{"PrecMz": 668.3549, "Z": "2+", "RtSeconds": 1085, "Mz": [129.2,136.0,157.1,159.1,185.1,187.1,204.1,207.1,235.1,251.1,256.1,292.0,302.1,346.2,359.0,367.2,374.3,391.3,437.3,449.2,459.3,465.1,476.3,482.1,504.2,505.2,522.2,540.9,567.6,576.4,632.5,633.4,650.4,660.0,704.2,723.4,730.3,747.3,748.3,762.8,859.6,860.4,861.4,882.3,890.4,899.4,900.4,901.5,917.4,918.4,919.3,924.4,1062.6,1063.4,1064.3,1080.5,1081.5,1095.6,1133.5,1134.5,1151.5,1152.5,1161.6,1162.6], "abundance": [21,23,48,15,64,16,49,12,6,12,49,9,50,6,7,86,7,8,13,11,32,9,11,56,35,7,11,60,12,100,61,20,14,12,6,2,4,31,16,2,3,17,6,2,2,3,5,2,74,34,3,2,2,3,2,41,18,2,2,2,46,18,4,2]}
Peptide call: ALAYGLDKGTGNR (firm)
Modified residues: none
Theoretical neutral mass: 1334.6943 Da
Matched intensity: 66%
Neutral mass: 1334.695 Da
Annotation:
346.2  y3 +GNR
504.2  y5 +GT
632.5  y6 +K
747.3  y7 +D
374.3  y7^2
860.4  y8 +L
917.4  y9 +G
459.3  y9^2
1080.5  y10 +Y
540.9  y10^2
1151.5  y11 +A
576.4  y11^2
185.1  b2 +AL
256.1  b3 +A
476.3  b5 +YG
704.2  b7 +LD
1161.6  b12
730.3  y7-NH3
899.4  y9-H2O
900.4  y9-NH3
1062.6  y10-H2O
1063.4  y10-NH3
391.3  a4
157.1  a2 or y1-H2O
136.0  imm(Y)
505.2  y5 iso1
633.4  y6 iso1
748.3  y7 iso1
901.5  y9-NH3 iso1
918.4  y9 iso1
1064.3  y10-NH3 iso1
1081.5  y10 iso1
1152.5  y11 iso1
1162.6  b12 iso1

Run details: Proteolysis was carried out with trypsin. Instrument: Orbitrap Fusion (fragmentation by HCD). Fragment tolerance: 0.5 m/z.